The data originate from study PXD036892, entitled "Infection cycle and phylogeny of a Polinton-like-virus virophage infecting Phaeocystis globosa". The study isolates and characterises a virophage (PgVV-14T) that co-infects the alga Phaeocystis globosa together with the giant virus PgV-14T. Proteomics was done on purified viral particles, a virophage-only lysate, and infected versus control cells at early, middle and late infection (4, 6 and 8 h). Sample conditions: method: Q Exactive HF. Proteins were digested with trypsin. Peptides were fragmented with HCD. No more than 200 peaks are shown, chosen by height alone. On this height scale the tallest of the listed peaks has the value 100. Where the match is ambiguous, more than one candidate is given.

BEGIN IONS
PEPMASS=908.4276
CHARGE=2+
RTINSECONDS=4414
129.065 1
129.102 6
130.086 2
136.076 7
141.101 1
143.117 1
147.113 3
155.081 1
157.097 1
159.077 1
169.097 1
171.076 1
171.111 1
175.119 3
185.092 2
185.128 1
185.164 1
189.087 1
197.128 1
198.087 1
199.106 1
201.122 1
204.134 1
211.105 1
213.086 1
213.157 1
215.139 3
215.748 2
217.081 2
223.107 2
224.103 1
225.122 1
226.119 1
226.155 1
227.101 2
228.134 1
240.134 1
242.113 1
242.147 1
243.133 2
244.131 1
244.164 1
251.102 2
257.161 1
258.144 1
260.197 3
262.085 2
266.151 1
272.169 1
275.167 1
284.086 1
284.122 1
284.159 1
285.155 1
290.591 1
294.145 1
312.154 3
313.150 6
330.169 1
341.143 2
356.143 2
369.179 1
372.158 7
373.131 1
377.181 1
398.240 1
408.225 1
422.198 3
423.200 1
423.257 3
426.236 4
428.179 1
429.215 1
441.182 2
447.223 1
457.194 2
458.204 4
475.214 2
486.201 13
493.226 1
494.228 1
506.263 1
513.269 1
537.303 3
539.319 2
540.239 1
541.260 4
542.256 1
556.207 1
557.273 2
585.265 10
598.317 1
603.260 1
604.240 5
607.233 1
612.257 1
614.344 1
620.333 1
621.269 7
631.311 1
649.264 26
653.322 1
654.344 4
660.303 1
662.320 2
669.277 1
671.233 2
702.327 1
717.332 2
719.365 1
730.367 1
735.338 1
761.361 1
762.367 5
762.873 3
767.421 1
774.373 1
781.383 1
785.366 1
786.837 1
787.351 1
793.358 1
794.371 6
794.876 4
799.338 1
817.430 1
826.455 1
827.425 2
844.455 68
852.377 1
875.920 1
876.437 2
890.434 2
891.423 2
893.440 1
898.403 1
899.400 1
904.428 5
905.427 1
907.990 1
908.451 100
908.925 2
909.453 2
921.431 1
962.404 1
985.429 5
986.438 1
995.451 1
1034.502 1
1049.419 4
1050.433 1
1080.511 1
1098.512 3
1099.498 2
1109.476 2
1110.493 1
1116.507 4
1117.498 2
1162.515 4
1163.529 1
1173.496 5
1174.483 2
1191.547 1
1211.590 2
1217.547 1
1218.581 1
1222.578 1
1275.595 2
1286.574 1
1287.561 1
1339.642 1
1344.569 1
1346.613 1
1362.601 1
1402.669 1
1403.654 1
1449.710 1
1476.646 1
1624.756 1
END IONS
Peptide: LDPSGAILSYKDM[+15.9949]M[+15.9949]DK
Posterior probability: 0.90
Mods: oxidation on M13 and oxidation on M14
Theoretical neutral mass: 1814.8430 Da
Error: -1.3 ppm
Share of listed intensity explained: 14%
Bonds covered: 11 of 15
Measured neutral mass: 1814.841 Da
Interpreted peaks:
147.113 → y1 +K
556.207 → y4 +M[+15.9949]M[+15.9949]D
671.233 → y5 +D
799.338 → y6 +K
962.404 → y7 +Y
1049.419 → y8 +S
1162.515 → y9 +L
1275.595 → y10 +I
1346.613 → y11 +A
1403.654 → y12 +G
702.327 → y12²⁺
794.371 → y14²⁺ +PS
541.260 → b6
654.344 → b7 +I
767.421 → b8 +L
129.102 → y1-H2O
130.086 → y1-NH3
244.131 → y2-H2O
735.338 → y6-CH4SO
985.429 → y8-CH4SO
1098.512 → y9-CH4SO
1211.590 → y10-CH4SO
785.366 → y14-H2O²⁺
211.105 → b2-H2O
201.122 → a2
513.269 → a6
136.076 → imm. Y
794.876 → y14²⁺ 13C
986.438 → y8-CH4SO 13C